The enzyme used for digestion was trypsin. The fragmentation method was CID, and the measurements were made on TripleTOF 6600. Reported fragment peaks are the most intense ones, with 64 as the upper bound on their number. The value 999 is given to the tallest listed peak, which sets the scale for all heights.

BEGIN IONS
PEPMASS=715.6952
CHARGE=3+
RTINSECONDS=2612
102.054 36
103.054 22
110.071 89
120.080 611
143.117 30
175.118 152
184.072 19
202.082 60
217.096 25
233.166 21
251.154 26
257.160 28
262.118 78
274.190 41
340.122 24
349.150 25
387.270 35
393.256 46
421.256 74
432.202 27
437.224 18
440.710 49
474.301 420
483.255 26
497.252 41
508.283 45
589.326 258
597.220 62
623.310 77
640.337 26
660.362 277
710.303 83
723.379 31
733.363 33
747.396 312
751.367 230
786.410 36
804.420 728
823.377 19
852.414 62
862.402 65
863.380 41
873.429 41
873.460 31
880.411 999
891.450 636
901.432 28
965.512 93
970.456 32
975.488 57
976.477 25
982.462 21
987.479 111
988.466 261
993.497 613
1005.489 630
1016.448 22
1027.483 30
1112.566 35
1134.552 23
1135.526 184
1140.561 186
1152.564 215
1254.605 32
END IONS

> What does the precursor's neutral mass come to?
That works out to 2144.064 Da: (m/z − 1.00728) × 3.

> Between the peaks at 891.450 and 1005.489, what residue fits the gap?
Gap: 114.039 | Match: asparagine (N) | Residue mass: 114.043

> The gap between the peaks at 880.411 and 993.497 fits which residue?
The spacing comes out at 113.086. That corresponds to leucine or isoleucine (L/I), residue mass 113.084.

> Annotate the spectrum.
102.054 [imm(E)] | 110.071 [imm(H)] | 120.080 [imm(F)] | 143.117 [a2] | 175.118 [y1] | 184.072 [int NS-H2O] | 202.082 [int NS] | 257.160 [y2-NH3] | 262.118 [int FN] | 274.190 [y2] | 340.122 [int HSD] | 349.150 [int FNS] | 387.270 [y3] | 393.256 [a4] | 421.256 [b4] | 432.202 [b8-NH3++] | 437.224 [y9-H2O++] | 440.710 [b8++] | 474.301 [y4] | 497.252 [b9++] | 508.283 [b5] | 589.326 [y5] | 623.310 [b6] | 660.362 [y6] | 723.379 [a7] | 733.363 [b7-H2O] | 747.396 [y7] | 751.367 [b7] | 786.410 [y8-H2O] | 804.420 [y8] | 852.414 [a8] | 862.402 [b8-H2O] | 863.380 [b8-NH3] | 873.429 [y9-H2O] | 880.411 [b8] | 891.450 [y9] | 975.488 [b9-H2O] | 976.477 [b9-NH3] | 987.479 [y10-H2O] | 988.466 [y10-NH3] | 993.497 [b9] | 1005.489 [y10] | 1112.566 [a10] | 1134.552 [y11-H2O] | 1135.526 [y11-NH3] | 1140.561 [b10] | 1152.564 [y11] | 1254.605 [b11]

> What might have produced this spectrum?
GLLHSDQELFNSGSADSIVR - very strong

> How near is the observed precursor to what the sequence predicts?
Referenced to the computed m/z of 715.6905, the error is +6.5 ppm.

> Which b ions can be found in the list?
b4, b5, b6, b7, b8, b9, b10 and b11.

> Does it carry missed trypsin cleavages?
There are none.

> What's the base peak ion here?
m/z 880.411 is due to b8, that is, the first 8 residues (GLLHSDQE), charge 1+.